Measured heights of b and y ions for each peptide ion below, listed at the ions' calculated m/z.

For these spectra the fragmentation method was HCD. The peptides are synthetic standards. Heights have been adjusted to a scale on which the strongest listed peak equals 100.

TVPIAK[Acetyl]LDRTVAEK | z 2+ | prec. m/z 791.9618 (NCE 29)
- 147.113:4 y(1)
- 201.123:4 b(2)
- 276.155:3 y(2)
- 298.176:2 b(3)
- 347.193:5 y(3)
- 586.835:4 y(10)^2+
- 691.904:100 y(12)^2+
- 703.410:3 y(6)
- 741.438:2 y(13)^2+
- 818.437:2 y(7)
- 931.521:3 y(8)
- 1036.615:3 b(9)
- 1101.626:3 y(9)
- 1172.663:6 y(10)
- 1236.731:5 b(11)
- 1285.747:1 y(11)
- 1307.768:3 b(12)
- 1382.800:11 y(12)
- 1436.811:3 b(13)

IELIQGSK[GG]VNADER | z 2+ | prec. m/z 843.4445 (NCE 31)
- 175.119:10 y(1)
- 243.134:100 b(2)
- 304.162:44 y(2)
- 356.218:78 b(3)
- 419.188:8 y(3)
- 469.302:10 b(4)
- 490.226:7 y(4)
- 545.268:2 y(9)^2+
- 597.361:2 b(5)
- 604.269:26 y(5)
- 609.297:6 y(10)^2+
- 654.382:2 b(6)
- 665.839:11 y(11)^2+
- 703.337:20 y(6)
- 722.381:9 y(12)^2+
- 786.902:5 y(13)^2+
- 945.475:13 y(7)
- 1032.507:18 y(8)
- 1082.620:2 b(9)
- 1089.528:94 y(9)
- 1217.587:62 y(10)
- 1330.671:18 y(11)
- 1443.755:5 y(12)

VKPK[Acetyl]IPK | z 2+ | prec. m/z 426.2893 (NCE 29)
- 147.113:9 y(1)
- 228.171:10 b(2)
- 244.166:13 y(2)
- 312.708:25 y(5)^2+
- 357.250:6 y(3)
- 527.355:2 y(4)
- 608.413:2 b(5)
- 624.408:100 y(5)

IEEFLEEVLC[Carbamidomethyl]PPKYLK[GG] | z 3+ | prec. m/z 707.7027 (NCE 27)
- 243.134:33 b(2)
- 261.156:24 y(1)
- 372.177:21 b(3)
- 374.240:7 y(2)
- 430.255:19 y(6)^2+
- 510.271:10 y(7)^2+
- 519.245:11 b(4)
- 537.303:5 y(3)
- 632.329:7 b(5)
- 761.372:6 b(6)
- 859.504:100 y(6)
- 875.466:5 y(13)^2+
- 890.414:16 b(7)
- 939.987:8 y(14)^2+
- 989.483:25 b(8)
- 1004.508:9 y(15)^2+
- 1019.534:28 y(7)
- 1102.567:6 b(9)
- 1132.618:12 y(8)
- 1231.687:4 y(9)

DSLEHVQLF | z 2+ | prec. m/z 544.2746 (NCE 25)
- 166.086:100 y(1)
- 203.066:11 b(2)
- 279.170:50 y(2)
- 316.150:2 b(3)
- 405.193:28 b(7)^2+
- 407.229:2 y(3)
- 443.245:3 y(7)^2+
- 461.735:19 b(8)^2+
- 582.252:7 b(5)
- 643.356:3 y(5)
- 681.320:15 b(6)
- 772.399:6 y(6)
- 809.379:77 b(7)
- 885.483:8 y(7)
- 922.463:57 b(8)

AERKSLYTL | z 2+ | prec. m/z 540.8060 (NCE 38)
- 132.102:43 y(1)
- 201.087:9 b(2)
- 233.150:100 y(2)
- 286.661:4 b(5)^2+
- 343.203:11 b(6)^2+
- 357.188:20 b(3)
- 362.716:2 y(6)^2+
- 396.213:7 y(3)
- 424.735:13 b(7)^2+
- 475.259:11 b(8)^2+
- 485.283:17 b(4)
- 509.297:2 y(4)
- 572.315:30 b(5)
- 685.399:70 b(6)
- 848.462:52 b(7)
- 880.525:2 y(7)
- 949.510:4 b(8)

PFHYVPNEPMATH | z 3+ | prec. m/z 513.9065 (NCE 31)
- 156.077:99 y(1)
- 245.128:2 b(2)
- 257.124:29 y(2)
- 273.129:8 b(4)^2+
- 278.631:68 y(5)^2+
- 322.663:9 b(5)^2+
- 328.162:31 y(3)
- 371.190:10 b(6)^2+
- 382.187:42 b(3)
- 428.211:11 b(7)^2+
- 448.700:28 y(8)^2+
- 459.202:33 y(4)
- 492.732:6 b(8)^2+
- 545.251:57 b(4)
- 556.255:100 y(5)
- 642.298:4 b(11)^2+
- 644.319:70 b(5)
- 685.297:6 y(6)
- 799.340:8 y(7)
- 855.415:18 b(7)
- 896.393:7 y(8)
- 984.457:7 b(8)

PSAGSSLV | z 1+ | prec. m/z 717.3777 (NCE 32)
- 185.092:54 b(2)
- 231.170:18 y(2)
- 256.129:56 b(3)
- 313.151:87 b(4)
- 318.202:10 y(3)
- 400.183:100 b(5)
- 462.256:6 y(5)
- 487.215:63 b(6)
- 533.293:16 y(6)
- 600.299:63 b(7)
- 620.325:12 y(7)

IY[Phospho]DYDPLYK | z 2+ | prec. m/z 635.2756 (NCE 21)
- 147.113:12 y(1)
- 310.176:13 y(2)
- 357.121:47 b(2)
- 472.148:18 b(3)
- 520.313:100 y(4)
- 750.238:81 b(5)
- 798.403:11 y(6)
- 847.291:3 b(6)
- 913.430:39 y(7)
- 960.375:9 b(7)
- 1123.438:8 b(8)
- 1156.460:29 y(8)

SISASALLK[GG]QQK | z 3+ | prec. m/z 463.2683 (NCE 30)
- 147.113:24 y(1)
- 201.123:48 b(2)
- 275.171:10 y(2)
- 288.155:4 b(3)
- 379.730:10 y(5)^2+
- 403.230:28 y(3)
- 436.272:14 y(6)^2+
- 471.790:7 y(7)^2+
- 515.306:24 y(8)^2+
- 550.825:10 y(9)^2+
- 557.317:3 b(10)^2+
- 594.341:28 y(10)^2+
- 630.346:6 b(7)
- 645.368:88 y(4)
- 758.452:100 y(5)
- 871.536:50 y(6)
- 942.573:23 y(7)
- 1029.605:32 y(8)